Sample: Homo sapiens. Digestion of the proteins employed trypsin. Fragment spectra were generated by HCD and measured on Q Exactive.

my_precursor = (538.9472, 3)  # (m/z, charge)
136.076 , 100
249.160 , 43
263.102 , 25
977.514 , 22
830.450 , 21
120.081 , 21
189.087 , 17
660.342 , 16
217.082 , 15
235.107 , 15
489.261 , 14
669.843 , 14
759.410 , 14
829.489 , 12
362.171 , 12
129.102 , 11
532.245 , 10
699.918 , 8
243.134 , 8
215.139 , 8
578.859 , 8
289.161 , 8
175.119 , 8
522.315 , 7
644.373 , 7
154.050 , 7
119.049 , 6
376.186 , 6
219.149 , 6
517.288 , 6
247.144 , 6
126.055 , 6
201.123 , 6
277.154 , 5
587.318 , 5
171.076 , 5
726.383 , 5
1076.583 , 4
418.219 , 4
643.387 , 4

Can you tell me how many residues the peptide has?
The peptide is 13 residues long.

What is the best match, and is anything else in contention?
YLDFVFAVKNENR [0.99]

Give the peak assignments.
136.076 (imm. Y) | 249.160 (a2) | 263.102 (internal DF) | 977.514 (y8) | 830.450 (y7) | 120.081 (imm. F) | 660.342 (y5) | 235.107 (internal DF-CO) | 489.261 (y8²⁺) | 669.843 (y11²⁺) | 759.410 (y6) | 362.171 (internal DFV) | 532.245 (y4) | 289.161 (y2) | 175.119 (y1) | 376.186 (internal LDF) | 219.149 (internal FV-CO) | 247.144 (internal FV) | 277.154 (b2) | 726.383 (y12²⁺) | 1076.583 (y9)

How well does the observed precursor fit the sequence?
-0.3 ppm, based on a calculated m/z of 538.9473.

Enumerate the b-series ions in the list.
b2.

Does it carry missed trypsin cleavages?
The count is 1, after K9.